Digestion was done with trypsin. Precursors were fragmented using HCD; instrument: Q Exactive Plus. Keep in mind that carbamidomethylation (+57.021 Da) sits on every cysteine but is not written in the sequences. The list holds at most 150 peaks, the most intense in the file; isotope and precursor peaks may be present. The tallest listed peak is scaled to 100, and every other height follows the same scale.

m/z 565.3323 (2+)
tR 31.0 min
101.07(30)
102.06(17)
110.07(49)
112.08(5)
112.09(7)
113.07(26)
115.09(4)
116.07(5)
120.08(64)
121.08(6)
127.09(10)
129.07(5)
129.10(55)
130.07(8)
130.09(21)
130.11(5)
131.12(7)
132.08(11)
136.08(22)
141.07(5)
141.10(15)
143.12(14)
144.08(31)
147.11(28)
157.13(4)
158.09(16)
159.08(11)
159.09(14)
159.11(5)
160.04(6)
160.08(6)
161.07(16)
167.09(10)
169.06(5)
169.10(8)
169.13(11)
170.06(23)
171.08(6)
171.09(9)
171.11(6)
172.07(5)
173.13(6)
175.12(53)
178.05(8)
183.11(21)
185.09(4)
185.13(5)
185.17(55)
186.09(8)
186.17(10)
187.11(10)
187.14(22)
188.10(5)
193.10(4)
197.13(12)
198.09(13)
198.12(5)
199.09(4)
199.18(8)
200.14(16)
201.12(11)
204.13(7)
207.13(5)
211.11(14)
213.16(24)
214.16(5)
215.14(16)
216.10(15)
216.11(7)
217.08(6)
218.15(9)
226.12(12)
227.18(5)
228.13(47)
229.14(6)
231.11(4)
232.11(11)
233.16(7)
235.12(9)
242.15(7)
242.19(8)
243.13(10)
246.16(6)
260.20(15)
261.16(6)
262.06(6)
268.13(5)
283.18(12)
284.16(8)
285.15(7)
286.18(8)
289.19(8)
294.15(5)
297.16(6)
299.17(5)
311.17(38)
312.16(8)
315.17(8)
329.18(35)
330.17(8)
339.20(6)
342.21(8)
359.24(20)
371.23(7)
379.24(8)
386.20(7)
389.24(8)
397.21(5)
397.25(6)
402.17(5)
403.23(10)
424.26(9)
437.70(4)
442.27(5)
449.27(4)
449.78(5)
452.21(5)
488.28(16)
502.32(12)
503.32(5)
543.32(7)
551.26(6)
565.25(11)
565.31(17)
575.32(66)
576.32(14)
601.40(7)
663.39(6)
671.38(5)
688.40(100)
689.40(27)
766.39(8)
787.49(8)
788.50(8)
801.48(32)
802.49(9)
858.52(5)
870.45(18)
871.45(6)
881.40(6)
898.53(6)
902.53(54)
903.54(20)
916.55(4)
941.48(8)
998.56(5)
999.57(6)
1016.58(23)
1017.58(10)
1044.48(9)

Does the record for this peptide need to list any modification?
Modifications to report: none.

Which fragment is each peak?
175.12 y1 +R, 246.16 y2 +A, 359.24 y3 +L, 488.28 y4 +E, 575.32 y5 +S, 688.40 y6 +L, 801.48 y7 +I, 902.53 y8 +T, 1016.58 y9 +N, 228.13 b2 +IN, 329.18 b3 +T, 442.27 b4 +I, 158.09 y1-NH3, 342.21 y3-NH3, 998.56 y9-H2O, 211.11 b2-NH3, 311.17 b3-H2O, 312.16 b3-NH3, 424.26 b4-H2O, 200.14 a2, 330.17 LSE internal, 102.06 imm(E), 112.09 imm(R-NH3), 229.14 b2 isotope, 576.32 y5 isotope, 689.40 y6 isotope, 802.49 y7 isotope, 903.54 y8 isotope, 999.57 y9-H2O isotope, 1017.58 y9 isotope

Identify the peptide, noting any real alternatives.
INTILSELAR
Confidence: firm